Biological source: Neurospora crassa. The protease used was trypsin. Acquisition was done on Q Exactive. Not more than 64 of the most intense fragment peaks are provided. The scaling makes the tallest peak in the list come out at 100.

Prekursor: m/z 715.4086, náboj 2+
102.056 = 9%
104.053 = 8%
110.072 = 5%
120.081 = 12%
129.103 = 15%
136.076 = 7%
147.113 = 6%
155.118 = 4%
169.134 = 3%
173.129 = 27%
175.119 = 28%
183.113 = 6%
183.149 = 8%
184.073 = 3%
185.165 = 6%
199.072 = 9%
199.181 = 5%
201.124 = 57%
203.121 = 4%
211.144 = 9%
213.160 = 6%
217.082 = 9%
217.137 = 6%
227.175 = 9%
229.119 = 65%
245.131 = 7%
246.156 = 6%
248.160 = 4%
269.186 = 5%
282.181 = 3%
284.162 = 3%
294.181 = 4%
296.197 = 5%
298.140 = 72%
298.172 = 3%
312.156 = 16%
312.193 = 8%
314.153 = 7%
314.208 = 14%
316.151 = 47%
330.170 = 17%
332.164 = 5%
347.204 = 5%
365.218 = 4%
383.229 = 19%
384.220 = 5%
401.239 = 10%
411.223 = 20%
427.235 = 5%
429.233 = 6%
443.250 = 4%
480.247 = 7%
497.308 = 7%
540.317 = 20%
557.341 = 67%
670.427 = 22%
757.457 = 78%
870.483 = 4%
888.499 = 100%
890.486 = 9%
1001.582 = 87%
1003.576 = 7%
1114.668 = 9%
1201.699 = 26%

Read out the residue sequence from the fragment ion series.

From precursor m/z 715.4086 and charge 2+, the neutral mass comes to 1428.803 Da.

y series, C-terminal residue first, counted from water plus a proton (19.018):
y1 175.119: +156.101 = R
y2 246.156: +71.037 = A
y3 347.204: +101.048 = T
y5 557.341: +210.137 = maybe L/I + P; order not shown
y6 670.427: +113.086 = L/I
y7 757.457: +87.030 = S
y8 888.499: +131.042 = M
y9 1001.582: +113.083 = L/I
y10 1114.668: +113.086 = L/I
y11 1201.699: +87.031 = S
Step from the last y ion to MH+: 228.11 = maybe D + L/I, or E + V, or M + P; order not shown

b ladder as read from the N-terminus, with a proton (1.007) as the base:
b2 229.119: +228.112 = maybe D + L/I, or E + V, or M + P; order not shown
b3 316.151: +87.032 = S
b4 429.233: +113.082 = L/I

From these steps alone: (228.112 Da)SLLMSL(210.137 Da)TAR. Mass does not tell L from I, so L stands for either.

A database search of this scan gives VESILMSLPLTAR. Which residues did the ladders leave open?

The gap of 228.112 is VE, calculated 228.111.
The gap of 210.137 is PL, calculated 210.137.
Peptide mass: 1428.801 Da (calculated).

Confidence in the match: 0.99
Matched peaks: imm. E at 102.056, imm. M at 104.053, y1 at 175.119, internal LP-CO at 183.149, internal ES-H2O at 199.072, internal IL-CO at 199.181, a2 at 201.124, internal LP at 211.144, internal ES at 217.082, internal LM-CO at 217.137, internal IL at 227.175, b2 at 229.119, internal LM at 245.131, y2 at 246.156, internal PLT-H2O at 294.181, internal SIL-H2O at 296.197, b3-H2O at 298.140, internal PLT at 312.193, internal LMS-H2O at 314.153, internal SIL at 314.208, b3 at 316.151, internal LMS at 332.164, y3 at 347.204, internal PLTA at 383.229, a4 at 401.239, b4-H2O at 411.223, b4 at 429.233, internal ESIL at 443.250, y5-NH3 at 540.317, y5 at 557.341, y6 at 670.427, y7 at 757.457, y8-H2O at 870.483, y8 at 888.499, y9 at 1001.582, y10 at 1114.668, y11 at 1201.699